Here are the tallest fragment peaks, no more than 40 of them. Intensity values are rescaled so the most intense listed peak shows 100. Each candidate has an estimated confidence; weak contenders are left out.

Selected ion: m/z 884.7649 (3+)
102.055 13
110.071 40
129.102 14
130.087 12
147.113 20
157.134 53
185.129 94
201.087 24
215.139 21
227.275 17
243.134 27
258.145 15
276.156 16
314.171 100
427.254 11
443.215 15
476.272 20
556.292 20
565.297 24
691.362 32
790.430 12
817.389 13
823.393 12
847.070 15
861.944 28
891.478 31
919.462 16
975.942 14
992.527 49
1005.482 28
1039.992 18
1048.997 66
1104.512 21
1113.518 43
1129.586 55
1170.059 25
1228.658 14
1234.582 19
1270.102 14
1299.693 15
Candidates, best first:
1. IAELESGDDHSAQAVHTTVSQSLEK	99%
Modified residues: none; Theoretical neutral mass: 2651.2675 Da; Error: +2.0 ppm; Intensity explained: 94%; Neutral mass: 2651.273 Da
Peak labels: 102.055: immonium E; 110.071: immonium H; 129.102: y1-H2O; 130.087: y1-NH3; 147.113: y1; 157.134: a2; 185.129: b2; 201.087: AE internal; 215.139: EL-CO internal; 243.134: EL internal; 258.145: y2-H2O; 276.156: y2; 314.171: b3; 427.254: b4; 443.215: AELE internal; 476.272: y4; 565.297: y10++; 691.362: y6; 790.430: y7; 823.393: y23+++; 847.070: y24+++; 861.944: y16++; 891.478: y8; 919.462: y17++; 992.527: y9; 1005.482: y19++; 1039.992: y20-H2O++; 1048.997: y20++; 1104.512: y21-H2O++; 1113.518: y21++; 1129.586: y10; 1170.059: y22++; 1228.658: y11; 1234.582: y23++; 1270.102: y24++; 1299.693: y12

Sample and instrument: Peptides were produced with trypsin as the protease. Fragmentation type: HCD.